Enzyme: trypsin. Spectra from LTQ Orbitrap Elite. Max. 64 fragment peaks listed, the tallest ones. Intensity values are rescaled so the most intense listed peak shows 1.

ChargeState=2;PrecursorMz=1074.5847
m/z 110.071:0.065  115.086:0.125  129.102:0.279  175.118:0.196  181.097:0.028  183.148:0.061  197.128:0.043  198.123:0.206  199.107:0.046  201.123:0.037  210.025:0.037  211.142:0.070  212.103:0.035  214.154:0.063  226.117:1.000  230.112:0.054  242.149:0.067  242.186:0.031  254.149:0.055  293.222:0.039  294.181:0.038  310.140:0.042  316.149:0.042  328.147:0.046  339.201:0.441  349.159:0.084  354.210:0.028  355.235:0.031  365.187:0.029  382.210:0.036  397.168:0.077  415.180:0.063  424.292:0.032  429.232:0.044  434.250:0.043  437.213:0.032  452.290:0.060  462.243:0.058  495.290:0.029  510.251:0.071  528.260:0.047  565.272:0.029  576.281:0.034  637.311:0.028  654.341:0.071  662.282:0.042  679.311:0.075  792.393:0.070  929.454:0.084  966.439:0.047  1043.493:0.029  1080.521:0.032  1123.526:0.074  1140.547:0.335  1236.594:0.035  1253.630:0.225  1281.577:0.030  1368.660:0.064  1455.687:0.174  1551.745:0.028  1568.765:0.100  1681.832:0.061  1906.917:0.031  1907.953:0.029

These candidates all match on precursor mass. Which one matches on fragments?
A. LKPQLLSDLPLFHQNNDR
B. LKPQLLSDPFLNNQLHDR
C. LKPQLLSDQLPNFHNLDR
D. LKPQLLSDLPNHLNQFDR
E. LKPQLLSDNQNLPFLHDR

LKPQLLSDLPNHLNQFDR, candidate D. The matched b and y ions number 8 for A, 6 for B, 7 for C, 13 for D and 6 for E.

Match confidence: near certain, 99%
What each peak is:
175.118,y1
437.213,y3
565.272,y4
679.311,y5
792.393,y6
929.454,y7
1043.493,y8
1140.547,y9
1253.630,y10
1368.660,y11
1455.687,y12
1568.765,y13
1681.832,y14
242.186,b2
662.282,y5-NH3
1123.526,y9-NH3
1236.594,y10-NH3
1551.745,y13-NH3
316.149,int(LSD)
339.201,int(PQL)
349.159,int(PNH)
354.210,int(KPQ)
355.235,int(QLL)
429.232,int(LLSD)
462.243,int(LPNH)
576.281,int(PNHLN)
654.341,int(PQLLSD)
110.071,H immonium